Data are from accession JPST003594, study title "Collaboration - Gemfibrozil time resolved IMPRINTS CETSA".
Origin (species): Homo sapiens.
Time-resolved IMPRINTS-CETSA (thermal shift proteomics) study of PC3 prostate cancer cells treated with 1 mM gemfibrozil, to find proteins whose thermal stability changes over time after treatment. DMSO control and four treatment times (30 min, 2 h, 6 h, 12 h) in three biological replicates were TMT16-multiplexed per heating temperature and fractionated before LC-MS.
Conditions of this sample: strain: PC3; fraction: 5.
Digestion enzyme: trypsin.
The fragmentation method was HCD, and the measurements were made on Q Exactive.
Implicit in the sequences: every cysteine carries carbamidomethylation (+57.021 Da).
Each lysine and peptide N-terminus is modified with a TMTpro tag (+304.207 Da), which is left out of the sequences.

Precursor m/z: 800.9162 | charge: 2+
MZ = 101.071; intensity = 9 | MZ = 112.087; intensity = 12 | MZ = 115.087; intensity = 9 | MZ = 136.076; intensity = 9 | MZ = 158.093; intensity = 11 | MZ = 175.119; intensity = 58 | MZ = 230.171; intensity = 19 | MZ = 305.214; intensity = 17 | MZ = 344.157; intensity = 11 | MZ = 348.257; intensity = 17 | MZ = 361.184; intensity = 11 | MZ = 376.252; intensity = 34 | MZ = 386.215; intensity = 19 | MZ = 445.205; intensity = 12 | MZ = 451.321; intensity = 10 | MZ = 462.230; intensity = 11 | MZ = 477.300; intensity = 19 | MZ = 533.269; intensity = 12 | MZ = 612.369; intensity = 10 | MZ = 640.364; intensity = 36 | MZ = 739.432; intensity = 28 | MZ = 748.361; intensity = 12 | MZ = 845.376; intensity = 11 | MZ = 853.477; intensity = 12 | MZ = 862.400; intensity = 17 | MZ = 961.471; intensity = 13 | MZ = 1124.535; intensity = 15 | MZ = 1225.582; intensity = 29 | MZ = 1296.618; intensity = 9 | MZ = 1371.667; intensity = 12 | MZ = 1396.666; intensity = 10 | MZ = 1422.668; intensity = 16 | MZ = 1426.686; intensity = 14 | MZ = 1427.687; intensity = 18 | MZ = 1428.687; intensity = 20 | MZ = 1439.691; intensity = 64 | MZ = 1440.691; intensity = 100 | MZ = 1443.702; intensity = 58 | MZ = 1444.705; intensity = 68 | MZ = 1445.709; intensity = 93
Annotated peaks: 175.119 = y1 +R, 361.184 = y3 +GE, 462.230 = y4 +T, 533.269 = y5 +A, 748.361 = y7 +SQ, 862.400 = y8 +N, 961.471 = y9 +V, 1124.535 = y10 +Y, 1225.582 = y11 +T, 376.252 = b1 +A, 477.300 = b2 +T, 640.364 = b3 +Y, 739.432 = b4 +V, 853.477 = b5 +N, 158.093 = y1-NH3, 344.157 = y3-NH3, 445.205 = y4-NH3, 845.376 = y8-NH3, 348.257 = a1, 612.369 = a3, 101.071 = immonium Q, 112.087 = immonium R-NH3, 136.076 = immonium Y, 305.214 = whole tag
Best hit: ATYVNSQATGER
ID confidence: firm
Modifications: only the fixed ones
Calculated monoisotopic mass: 1599.8177 Da
Precursor mass error: +0.1 ppm
Intensity explained: 44%
Backbone bonds with an ion: 9 of 11
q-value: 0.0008
Source protein: Probable JmjC domain-containing histone demethylation protein 2C (JMJD1C, Q15652)
Residues: 660-671
Taxon: Homo sapiens